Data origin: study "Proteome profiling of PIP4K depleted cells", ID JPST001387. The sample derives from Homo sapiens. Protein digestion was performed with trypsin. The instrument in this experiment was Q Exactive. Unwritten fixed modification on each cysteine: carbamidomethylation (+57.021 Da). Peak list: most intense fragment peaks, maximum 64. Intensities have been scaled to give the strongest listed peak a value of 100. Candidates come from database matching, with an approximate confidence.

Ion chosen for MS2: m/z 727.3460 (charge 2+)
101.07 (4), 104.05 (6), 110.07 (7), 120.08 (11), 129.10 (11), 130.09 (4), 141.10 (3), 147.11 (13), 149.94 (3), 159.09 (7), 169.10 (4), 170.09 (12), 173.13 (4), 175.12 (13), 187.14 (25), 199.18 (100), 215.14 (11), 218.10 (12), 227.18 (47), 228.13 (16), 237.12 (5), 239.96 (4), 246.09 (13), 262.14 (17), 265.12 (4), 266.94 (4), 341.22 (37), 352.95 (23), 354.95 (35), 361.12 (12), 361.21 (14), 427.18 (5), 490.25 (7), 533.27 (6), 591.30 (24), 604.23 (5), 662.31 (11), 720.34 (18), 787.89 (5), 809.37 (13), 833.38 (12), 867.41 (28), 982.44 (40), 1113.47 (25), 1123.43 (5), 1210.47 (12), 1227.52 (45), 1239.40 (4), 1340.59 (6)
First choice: ILNMDFETEVDK [confident]
Modified residues: none
Theoretical neutral mass: 1452.6806 Da
Explained intensity: 67%
Backbone bonds with an ion: 11 of 11
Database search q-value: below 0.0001
Protein match: Probable ATP-dependent RNA helicase DDX47 (DDX47, Q9H0S4)
Location: 179-190
Stretches of unproven order: none
Matched peaks:
  147.11 y1
  262.14 y2
  361.21 y3
  490.25 y4
  591.30 y5
  720.34 y6
  867.41 y7
  982.44 y8
  1113.47 y9
  1227.52 y10
  1340.59 y11
  227.18 b2
  341.22 b3
  129.10 y1-18
  130.09 y1-17
  199.18 a2
  218.10 internal NM-28
  228.13 internal LN
  246.09 internal NM
  361.12 internal NMD
  104.05 imm M
  120.08 imm F